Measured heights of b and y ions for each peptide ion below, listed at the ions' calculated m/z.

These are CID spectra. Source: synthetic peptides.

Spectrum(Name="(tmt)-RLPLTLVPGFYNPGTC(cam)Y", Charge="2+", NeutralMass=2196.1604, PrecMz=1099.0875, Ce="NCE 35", peak_list={342.112: (1, "y2"), 386.271: (2, "b1"), 443.159: (1, "y3"), 499.355: (2, "b2"), 597.234: (36, "y5"), 662.421: (2, "b10²⁺"), 709.492: (3, "b4"), 711.277: (6, "y6"), 743.953: (2, "b11²⁺"), 800.974: (8, "b12²⁺"), 810.540: (2, "b5"), 878.011: (5, "b14²⁺"), 923.624: (16, "b6"), 928.535: (5, "b15²⁺"), 1008.551: (9, "b16²⁺"), 1021.408: (5, "y8"), 1022.692: (100, "b7"), 1119.745: (1, "b8"), 1175.483: (53, "y10"), 1176.767: (25, "b9"), 1274.551: (5, "y11"), 1323.835: (7, "b10"), 1486.898: (10, "b11"), 1600.941: (31, "b12"), 1601.767: (22, "y14"), 1755.016: (1, "b14"), 1856.063: (1, "b15")})

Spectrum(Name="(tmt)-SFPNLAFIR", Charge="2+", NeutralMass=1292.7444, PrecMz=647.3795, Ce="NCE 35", peak_list={288.203: (3, "y2"), 317.202: (34, "b1"), 415.748: (1, "y7²⁺"), 435.271: (6, "y3"), 464.271: (49, "b2"), 489.282: (7, "y8²⁺"), 506.309: (8, "y4"), 561.323: (2, "b3"), 619.393: (18, "y5"), 675.366: (33, "b4"), 733.436: (6, "y6"), 788.450: (25, "b5"), 830.488: (100, "y7"), 859.488: (56, "b6"), 977.557: (43, "y8"), 1006.556: (52, "b7"), 1119.640: (38, "b8")})

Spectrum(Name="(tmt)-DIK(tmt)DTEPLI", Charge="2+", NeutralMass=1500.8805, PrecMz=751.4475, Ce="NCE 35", peak_list={245.186: (1, "y2"), 342.239: (9, "y3"), 345.197: (11, "b1"), 458.281: (3, "b2"), 465.787: (99, "b4²⁺"), 516.310: (15, "b5²⁺"), 572.329: (6, "y5"), 579.353: (1, "y8²⁺"), 580.832: (100, "b6²⁺"), 629.358: (46, "b7²⁺"), 685.900: (78, "b8²⁺"), 687.356: (7, "y6"), 815.539: (3, "b3"), 930.566: (13, "b4"), 1031.614: (4, "b5"), 1044.614: (4, "y7"), 1157.698: (7, "y8"), 1160.656: (33, "b6")})

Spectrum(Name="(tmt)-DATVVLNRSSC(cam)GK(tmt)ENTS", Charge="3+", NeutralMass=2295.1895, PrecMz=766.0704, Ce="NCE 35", peak_list={345.197: (31, "b1"), 416.234: (15, "b2"), 517.282: (21, "b3"), 549.827: (28, "b8²⁺"), 593.343: (5, "b9²⁺"), 599.782: (3, "y9²⁺"), 616.350: (62, "b4"), 636.859: (5, "b10²⁺"), 677.833: (13, "y10²⁺"), 715.419: (67, "b5"), 716.874: (15, "b11²⁺"), 734.854: (13, "y11²⁺"), 745.385: (87, "b12²⁺"), 791.396: (18, "y12²⁺"), 807.441: (5, "y5"), 828.503: (31, "b6"), 840.930: (36, "y13²⁺"), 864.462: (21, "y6"), 890.465: (26, "y14²⁺"), 924.014: (8, "b13²⁺"), 940.989: (41, "y15²⁺"), 942.546: (18, "b7"), 976.507: (100, "y16²⁺"), 988.535: (3, "b14²⁺"), 1024.493: (15, "y7"), 1098.647: (3, "b8"), 1111.525: (15, "y8"), 1198.557: (23, "y9")})